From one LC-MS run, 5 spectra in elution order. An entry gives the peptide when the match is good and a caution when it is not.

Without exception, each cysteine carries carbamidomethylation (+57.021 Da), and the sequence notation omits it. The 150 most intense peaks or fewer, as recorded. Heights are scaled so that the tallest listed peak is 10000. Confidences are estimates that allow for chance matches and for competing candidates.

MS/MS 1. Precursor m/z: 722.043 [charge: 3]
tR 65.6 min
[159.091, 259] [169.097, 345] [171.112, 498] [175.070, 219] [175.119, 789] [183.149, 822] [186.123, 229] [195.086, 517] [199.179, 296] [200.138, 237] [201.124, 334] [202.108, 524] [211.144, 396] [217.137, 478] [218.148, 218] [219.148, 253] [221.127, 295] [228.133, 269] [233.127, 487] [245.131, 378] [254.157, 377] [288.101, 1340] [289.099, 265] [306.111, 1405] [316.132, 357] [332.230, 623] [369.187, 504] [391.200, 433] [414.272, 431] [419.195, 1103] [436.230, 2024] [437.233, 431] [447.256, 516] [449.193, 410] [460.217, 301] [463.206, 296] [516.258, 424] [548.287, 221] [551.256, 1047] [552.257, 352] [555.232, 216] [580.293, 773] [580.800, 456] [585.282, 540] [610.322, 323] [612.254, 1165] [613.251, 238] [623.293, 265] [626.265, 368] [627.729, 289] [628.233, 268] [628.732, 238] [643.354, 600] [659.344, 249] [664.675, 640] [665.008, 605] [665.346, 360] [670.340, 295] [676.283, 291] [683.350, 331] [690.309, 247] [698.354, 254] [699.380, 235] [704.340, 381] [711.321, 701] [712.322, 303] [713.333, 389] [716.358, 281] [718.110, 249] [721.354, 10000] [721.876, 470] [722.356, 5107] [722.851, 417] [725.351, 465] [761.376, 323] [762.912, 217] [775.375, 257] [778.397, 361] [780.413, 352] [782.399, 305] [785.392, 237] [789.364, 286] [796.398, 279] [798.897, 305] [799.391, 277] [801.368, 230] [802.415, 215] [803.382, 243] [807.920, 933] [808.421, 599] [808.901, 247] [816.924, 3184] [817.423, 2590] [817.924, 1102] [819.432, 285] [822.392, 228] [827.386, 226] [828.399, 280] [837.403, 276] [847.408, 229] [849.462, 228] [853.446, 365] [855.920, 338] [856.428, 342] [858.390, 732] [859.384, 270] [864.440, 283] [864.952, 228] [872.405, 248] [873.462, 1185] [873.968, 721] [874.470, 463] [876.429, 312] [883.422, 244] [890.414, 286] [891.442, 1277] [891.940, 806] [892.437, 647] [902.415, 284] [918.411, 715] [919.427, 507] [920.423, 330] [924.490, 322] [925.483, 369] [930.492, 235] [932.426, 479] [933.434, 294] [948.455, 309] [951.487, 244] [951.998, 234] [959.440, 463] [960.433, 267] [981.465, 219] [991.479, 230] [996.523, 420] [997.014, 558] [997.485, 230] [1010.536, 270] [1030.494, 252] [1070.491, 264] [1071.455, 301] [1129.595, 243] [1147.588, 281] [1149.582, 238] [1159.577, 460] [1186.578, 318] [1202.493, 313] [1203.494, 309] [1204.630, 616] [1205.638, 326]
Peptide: SSMIIPSMIGHTISVYN[+0.9840]GKK
Reliability: 98%
Could also be: nothing close
Formula: C95H158N24O29S2
Ions assigned: 175.070 [b2], 288.101 [b3-H2O], 306.111 [b3], 316.132 [internal PSM], 332.230 [y3], 391.200 [a4], 419.195 [b4], 447.256 [y4], 610.322 [y5], 623.293 [internal PSMIGH], 698.354 [b7-H2O], 716.358 [b7], 778.397 [y7-H2O], 807.920 [y15-H2O^2], 808.421 [y15-H2O^2 M+1], 816.924 [y15^2], 817.423 [y15^2 M+1], 817.924 [y15^2 M+2], 847.408 [b8], 873.462 [y16^2], 873.968 [y16^2 M+1], 874.470 [y16^2 M+2], 1010.536 [y9], 1129.595 [y10-H2O], 1147.588 [y10], 1204.630 [y11], 1205.638 [y11 M+1]

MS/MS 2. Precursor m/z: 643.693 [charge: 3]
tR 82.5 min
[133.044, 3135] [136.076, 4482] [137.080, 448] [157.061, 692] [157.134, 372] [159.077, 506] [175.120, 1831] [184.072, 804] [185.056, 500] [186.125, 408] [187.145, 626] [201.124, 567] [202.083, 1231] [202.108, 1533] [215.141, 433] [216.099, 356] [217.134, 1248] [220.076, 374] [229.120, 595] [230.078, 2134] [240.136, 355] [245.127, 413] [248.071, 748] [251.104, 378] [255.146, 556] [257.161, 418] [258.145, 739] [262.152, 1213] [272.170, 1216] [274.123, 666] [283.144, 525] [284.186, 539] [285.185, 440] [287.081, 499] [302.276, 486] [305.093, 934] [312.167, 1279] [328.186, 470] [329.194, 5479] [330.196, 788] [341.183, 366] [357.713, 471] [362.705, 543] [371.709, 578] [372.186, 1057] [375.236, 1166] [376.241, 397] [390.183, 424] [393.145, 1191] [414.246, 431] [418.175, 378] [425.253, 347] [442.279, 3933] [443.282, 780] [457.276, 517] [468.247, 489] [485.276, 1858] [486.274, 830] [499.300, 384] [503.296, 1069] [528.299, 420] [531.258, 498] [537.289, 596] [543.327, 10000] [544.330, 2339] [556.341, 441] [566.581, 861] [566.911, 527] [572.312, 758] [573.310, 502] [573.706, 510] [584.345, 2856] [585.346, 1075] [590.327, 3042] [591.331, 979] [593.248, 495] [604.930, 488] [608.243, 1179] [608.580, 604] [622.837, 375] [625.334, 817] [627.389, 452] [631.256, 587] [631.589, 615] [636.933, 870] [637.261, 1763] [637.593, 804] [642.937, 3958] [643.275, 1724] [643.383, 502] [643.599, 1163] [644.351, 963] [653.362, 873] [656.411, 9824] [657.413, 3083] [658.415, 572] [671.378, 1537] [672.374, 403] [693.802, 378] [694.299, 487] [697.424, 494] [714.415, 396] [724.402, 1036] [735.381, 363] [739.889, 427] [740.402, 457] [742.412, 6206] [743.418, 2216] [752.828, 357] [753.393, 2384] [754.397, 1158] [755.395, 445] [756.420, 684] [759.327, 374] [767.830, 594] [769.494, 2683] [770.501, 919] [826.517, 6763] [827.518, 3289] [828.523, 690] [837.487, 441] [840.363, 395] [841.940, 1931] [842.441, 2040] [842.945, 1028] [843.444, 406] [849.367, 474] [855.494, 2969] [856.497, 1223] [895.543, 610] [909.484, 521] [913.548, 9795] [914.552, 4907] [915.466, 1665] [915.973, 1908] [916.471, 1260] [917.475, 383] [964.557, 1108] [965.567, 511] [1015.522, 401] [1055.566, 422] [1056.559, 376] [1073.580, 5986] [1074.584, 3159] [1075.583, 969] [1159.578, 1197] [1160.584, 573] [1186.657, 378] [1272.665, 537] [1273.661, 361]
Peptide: AGKDLVSALCSGLLTIGPR at M+1
Reliability: 99%
Could also be: nothing close
Formula: C83H146N24O26S
Ions assigned: 133.044 [imm C(cam)], 159.077 [internal SA], 175.120 [y1], 186.125 [internal GK], 187.145 [internal LT-CO], 201.124 [internal DL-CO], 215.141 [internal LT], 220.076 [internal CS-CO], 229.120 [internal DL], 240.136 [b3-NH3], 248.071 [internal CS], 255.146 [y2-NH3], 257.161 [b3], 258.145 [internal VSA], 272.170 [y2], 274.123 [internal LC], 287.081 [internal CSG-H2O], 305.093 [internal CSG], 312.167 [y3-NH3], 328.186 [internal DLV], 329.194 [y3], 330.196 [y3 M+1], 362.705 [b8-H2O^2], 371.709 [b8^2], 372.186 [b4], 418.175 [internal LCSG], 425.253 [y4-NH3], 442.279 [y4], 443.282 [y4 M+1], 457.276 [y9^2], 468.247 [b5-NH3], 485.276 [b5], 537.289 [y10^2], 543.327 [y5], 544.330 [y5 M+1], 584.345 [b6], 585.346 [b6 M+1], 643.383 [a7], 653.362 [b7-H2O], 656.411 [y6], 657.413 [y6 M+1], 658.415 [y6 M+2], 671.378 [b7], 714.415 [a8], 724.402 [b8-H2O], 735.381 [b15-NH3^2], 742.412 [b8], 743.418 [b8 M+1], 769.494 [y7], 770.501 [y7 M+1], 826.517 [y8], 827.518 [y8 M+1], 828.523 [y8 M+2], 837.487 [b9-H2O], 855.494 [b9], 856.497 [b9 M+1], 895.543 [y9-H2O], 913.548 [y9], 914.552 [y9 M+1], 1015.522 [b10], 1055.566 [y10-H2O], 1073.580 [y10], 1074.584 [y10 M+1], 1075.583 [y10 M+2], 1159.578 [b12], 1160.584 [b12 M+1], 1186.657 [y11], 1272.665 [b13], 1273.661 [b13 M+1]

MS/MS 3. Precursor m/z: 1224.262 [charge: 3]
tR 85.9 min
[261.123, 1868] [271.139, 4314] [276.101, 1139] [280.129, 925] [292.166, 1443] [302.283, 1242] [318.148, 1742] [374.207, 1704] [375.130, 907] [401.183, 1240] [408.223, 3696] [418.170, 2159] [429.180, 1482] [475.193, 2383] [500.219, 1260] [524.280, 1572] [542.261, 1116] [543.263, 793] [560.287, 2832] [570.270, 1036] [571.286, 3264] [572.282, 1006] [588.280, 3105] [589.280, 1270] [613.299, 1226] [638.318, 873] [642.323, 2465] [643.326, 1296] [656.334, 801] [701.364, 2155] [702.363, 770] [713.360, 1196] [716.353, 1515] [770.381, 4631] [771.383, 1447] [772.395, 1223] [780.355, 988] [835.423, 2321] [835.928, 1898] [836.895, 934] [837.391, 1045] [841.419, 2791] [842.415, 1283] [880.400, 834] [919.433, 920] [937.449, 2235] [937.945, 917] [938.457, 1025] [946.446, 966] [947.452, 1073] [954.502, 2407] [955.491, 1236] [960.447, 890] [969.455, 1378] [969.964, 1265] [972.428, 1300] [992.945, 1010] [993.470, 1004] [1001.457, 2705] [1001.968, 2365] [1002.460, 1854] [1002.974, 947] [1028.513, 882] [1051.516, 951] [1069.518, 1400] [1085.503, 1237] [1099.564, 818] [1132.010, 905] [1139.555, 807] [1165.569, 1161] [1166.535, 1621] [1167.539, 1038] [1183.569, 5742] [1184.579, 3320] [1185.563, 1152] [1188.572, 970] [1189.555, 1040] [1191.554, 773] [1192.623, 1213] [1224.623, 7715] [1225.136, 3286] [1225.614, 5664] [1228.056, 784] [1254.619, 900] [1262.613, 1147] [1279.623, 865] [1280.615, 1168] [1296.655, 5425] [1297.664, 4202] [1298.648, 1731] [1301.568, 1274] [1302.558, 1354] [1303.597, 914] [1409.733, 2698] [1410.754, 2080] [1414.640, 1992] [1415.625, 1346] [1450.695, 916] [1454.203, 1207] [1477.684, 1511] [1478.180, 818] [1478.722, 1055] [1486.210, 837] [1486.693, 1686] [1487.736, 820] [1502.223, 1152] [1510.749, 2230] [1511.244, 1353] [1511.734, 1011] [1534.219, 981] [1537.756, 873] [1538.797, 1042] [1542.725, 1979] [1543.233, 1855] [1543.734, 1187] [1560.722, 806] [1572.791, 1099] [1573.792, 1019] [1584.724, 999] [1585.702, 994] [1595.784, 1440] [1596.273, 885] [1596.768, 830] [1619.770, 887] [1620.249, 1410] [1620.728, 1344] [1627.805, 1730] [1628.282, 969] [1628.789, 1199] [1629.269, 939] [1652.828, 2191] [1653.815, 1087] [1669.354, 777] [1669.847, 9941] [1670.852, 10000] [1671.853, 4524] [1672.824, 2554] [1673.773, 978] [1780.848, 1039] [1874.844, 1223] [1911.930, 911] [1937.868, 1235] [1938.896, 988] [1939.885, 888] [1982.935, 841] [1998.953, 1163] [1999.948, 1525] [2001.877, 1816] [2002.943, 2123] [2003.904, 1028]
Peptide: AAQM[+15.9949]GILAM[+31.9898]MVHEQLSNQPYIINDLAGAAYKFN
Reliability: 45%
Could also be: AAQM[+15.9949]GILAMM[+31.9898]VHEQLSNQPYIINDLAGAAYKFN (confidence 40%); another sequence or form (confidence 15%)
Positional isomers that this scan does not fully resolve.
Ions assigned (top candidate): 261.123 [internal PY], 271.139 [b3], 276.101 [internal QM[+15.9949]], 280.129 [y2], 292.166 [internal YK], 318.148 [internal M[+15.9949]GI], 374.207 [internal PYI], 408.223 [y3], 418.170 [b4], 475.193 [b5], 524.280 [b6-CH4SO], 560.287 [a6], 570.270 [b6-H2O], 571.286 [y4], 588.280 [b6], 589.280 [b6 M+1], 642.323 [y5], 643.326 [y5 M+1], 701.364 [b7], 702.363 [b7 M+1], 713.360 [y6], 770.381 [y7], 771.383 [y7 M+1], 780.355 [b14^2], 835.423 [y15^2], 835.928 [y15^2 M+1], 836.895 [b15^2], 837.391 [b15^2 M+1], 841.419 [y8], 842.415 [y8 M+1], 880.400 [b16^2], 954.502 [y9], 992.945 [b18-NH3^2], 1001.457 [b18^2], 1051.516 [y10-H2O], 1069.518 [y10], 1165.569 [y11-H2O], 1166.535 [y11-NH3], 1167.539 [y11-NH3 M+1], 1183.569 [y11], 1184.579 [y11 M+1], 1279.623 [y12-NH3], 1280.615 [y12-NH3 M+1], 1296.655 [y12], 1297.664 [y12 M+1], 1409.733 [y13], 1572.791 [y14], 1573.792 [y14 M+1], 1652.828 [y15-NH3], 1669.847 [y15], 1670.852 [y15 M+1], 1671.853 [y15 M+2], 1911.930 [y17]

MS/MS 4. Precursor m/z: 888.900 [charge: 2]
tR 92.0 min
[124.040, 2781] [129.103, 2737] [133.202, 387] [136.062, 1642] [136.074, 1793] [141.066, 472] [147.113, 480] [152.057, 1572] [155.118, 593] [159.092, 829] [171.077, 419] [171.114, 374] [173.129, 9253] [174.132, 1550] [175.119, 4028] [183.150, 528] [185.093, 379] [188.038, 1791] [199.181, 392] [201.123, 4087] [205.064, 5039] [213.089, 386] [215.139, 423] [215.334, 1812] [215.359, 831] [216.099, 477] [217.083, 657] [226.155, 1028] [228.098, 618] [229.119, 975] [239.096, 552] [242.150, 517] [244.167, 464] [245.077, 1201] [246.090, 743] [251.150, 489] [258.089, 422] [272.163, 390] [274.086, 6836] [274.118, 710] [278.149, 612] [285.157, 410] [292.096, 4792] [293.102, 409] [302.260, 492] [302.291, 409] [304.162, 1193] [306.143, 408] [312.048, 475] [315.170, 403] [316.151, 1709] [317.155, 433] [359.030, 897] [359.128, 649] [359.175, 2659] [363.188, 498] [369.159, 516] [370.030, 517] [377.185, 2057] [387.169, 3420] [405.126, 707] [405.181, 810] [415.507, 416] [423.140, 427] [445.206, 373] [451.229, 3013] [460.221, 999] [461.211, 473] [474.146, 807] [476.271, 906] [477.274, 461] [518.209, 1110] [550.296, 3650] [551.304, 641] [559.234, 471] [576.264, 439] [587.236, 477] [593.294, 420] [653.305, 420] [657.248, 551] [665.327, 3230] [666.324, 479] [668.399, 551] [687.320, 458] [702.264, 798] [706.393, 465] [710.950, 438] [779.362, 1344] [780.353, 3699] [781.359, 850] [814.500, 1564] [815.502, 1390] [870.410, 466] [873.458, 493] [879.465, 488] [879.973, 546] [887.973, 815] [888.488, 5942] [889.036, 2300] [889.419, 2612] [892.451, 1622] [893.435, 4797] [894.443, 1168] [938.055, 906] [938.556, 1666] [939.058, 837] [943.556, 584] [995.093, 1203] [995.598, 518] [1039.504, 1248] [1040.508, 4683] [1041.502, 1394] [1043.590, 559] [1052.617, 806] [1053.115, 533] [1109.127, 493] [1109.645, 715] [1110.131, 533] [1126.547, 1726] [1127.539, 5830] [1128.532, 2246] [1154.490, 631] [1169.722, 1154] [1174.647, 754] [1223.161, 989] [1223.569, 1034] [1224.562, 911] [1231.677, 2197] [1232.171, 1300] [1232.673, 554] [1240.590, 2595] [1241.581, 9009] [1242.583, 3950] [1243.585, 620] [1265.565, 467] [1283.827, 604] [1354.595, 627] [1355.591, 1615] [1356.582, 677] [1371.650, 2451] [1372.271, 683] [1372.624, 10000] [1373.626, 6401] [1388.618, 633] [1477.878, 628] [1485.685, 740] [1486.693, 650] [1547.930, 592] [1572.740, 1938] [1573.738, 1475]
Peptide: GM[+15.9949]SIMNSFIN[+0.9840]DVFER
Reliability: 98%
Could also be: nothing close
Formula: C76H117N19O26S2
Ions assigned: 141.066 [b2-CH4SO], 173.129 [internal SI-CO], 174.132 [internal SI-CO M+1], 175.119 [y1], 201.123 [internal SI], 205.064 [b2], 228.098 [b3-CH4SO], 229.119 [internal IN[+0.9840]], 246.090 [internal MN], 274.086 [b3-H2O], 292.096 [b3], 293.102 [b3 M+1], 304.162 [y2], 359.175 [internal IMN], 377.185 [a4], 387.169 [b4-H2O], 405.181 [b4], 451.229 [y3], 518.209 [b5-H2O], 550.296 [y4], 551.304 [y4 M+1], 665.327 [y5], 666.324 [y5 M+1], 780.353 [y6], 781.359 [y6 M+1], 893.435 [y7], 894.443 [y7 M+1], 1040.508 [y8], 1041.502 [y8 M+1], 1127.539 [y9], 1223.569 [y10-H2O], 1224.562 [y10-H2O M+1], 1241.581 [y10], 1242.583 [y10 M+1], 1243.585 [y10 M+2], 1354.595 [y11-H2O], 1355.591 [y11-NH3], 1372.624 [y11], 1373.626 [y11 M+1], 1572.740 [y13], 1573.738 [y13 M+1]

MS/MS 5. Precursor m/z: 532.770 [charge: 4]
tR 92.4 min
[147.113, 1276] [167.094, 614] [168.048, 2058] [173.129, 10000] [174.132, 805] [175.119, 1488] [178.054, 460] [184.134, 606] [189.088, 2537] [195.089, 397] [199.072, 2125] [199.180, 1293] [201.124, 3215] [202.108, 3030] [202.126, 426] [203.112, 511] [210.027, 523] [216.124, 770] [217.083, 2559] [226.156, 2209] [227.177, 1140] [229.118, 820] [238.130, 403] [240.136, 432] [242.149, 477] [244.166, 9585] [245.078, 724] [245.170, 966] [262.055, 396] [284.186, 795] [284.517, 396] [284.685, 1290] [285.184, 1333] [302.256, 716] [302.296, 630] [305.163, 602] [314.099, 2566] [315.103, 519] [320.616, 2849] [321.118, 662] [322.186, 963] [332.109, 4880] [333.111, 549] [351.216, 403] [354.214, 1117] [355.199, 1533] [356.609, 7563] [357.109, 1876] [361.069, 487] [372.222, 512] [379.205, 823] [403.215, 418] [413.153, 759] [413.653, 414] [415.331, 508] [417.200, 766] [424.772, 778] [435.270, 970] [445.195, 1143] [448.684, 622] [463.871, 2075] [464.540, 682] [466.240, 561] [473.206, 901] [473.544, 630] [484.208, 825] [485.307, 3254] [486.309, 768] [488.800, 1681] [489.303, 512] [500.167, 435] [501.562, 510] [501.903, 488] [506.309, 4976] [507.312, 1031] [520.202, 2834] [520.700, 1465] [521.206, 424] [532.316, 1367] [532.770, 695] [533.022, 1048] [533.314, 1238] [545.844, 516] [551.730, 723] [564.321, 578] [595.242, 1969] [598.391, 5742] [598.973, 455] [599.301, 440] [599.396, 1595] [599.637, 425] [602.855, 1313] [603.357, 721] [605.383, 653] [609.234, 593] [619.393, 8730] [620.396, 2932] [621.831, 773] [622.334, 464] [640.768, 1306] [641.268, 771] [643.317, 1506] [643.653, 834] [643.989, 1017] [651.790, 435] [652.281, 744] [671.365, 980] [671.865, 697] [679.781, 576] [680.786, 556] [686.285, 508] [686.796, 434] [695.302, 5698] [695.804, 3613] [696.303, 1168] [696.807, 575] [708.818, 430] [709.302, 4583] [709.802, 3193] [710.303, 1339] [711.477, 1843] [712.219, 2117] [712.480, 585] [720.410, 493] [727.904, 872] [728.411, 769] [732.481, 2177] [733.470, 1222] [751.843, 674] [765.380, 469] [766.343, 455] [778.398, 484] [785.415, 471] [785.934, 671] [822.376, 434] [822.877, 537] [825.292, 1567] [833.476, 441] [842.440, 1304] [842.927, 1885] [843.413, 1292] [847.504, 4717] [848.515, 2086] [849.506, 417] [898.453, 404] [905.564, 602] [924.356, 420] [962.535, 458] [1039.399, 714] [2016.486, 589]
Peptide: SLDENDLVDIAGHILLQPK with a calcium ion in place of two protons (+37.947 Da); the site is not settled
Reliability: 90%
Could also be: nothing close
Ions assigned: 147.113 [y1], 173.129 [a2], 174.132 [a2 M+1], 201.124 [b2], 202.126 [b2 M+1], 226.156 [y2-H2O], 242.149 [internal IAG], 244.166 [y2], 245.170 [y2 M+1], 354.214 [y3-H2O], 355.199 [y3-NH3], 372.222 [y3], 417.200 [a4], 424.772 [y7^2], 435.270 [y12^3], 445.195 [b4], 485.307 [y4], 486.309 [y4 M+1], 488.800 [y9^2], 489.303 [y9^2 M+1], 532.770 [p^4], 533.022 [p^4 M+1], 598.391 [y5], 599.396 [y5 M+1], 602.855 [y11^2], 603.357 [y11^2 M+1], 643.317 [y17^3], 643.653 [y17^3 M+1], 643.989 [y17^3 M+2], 709.302 [b13^2], 709.802 [b13^2 M+1], 710.303 [b13^2 M+2], 711.477 [y6], 712.219 [b6], 712.480 [y6 M+1], 785.415 [y14^2], 822.376 [b15^2], 822.877 [b15^2 M+1], 825.292 [b7], 842.440 [y15^2], 898.453 [y16-NH3^2], 905.564 [y8], 924.356 [b8], 1039.399 [b9]

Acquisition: The sample was obtained from Ectocarpus siliculosus. Histones acid-extracted from isolated nuclei, TCA-precipitated, separated on 14% SDS-PAGE; bands excised and digested with trypsin/LysC (or chymotrypsin, ArgC, elastase); nanoLC-MS/MS on Q Exactive HF-X or TripleTOF 6600, Mascot search. The sample: strain: Ec32; material: histones from isolated nuclei; extract: acid-extracted histones, SDS-PAGE gel band, protease digest. The digest was prepared with trypsin. The instrument was Q Exactive HF-X, and the fragmentation method was HCD.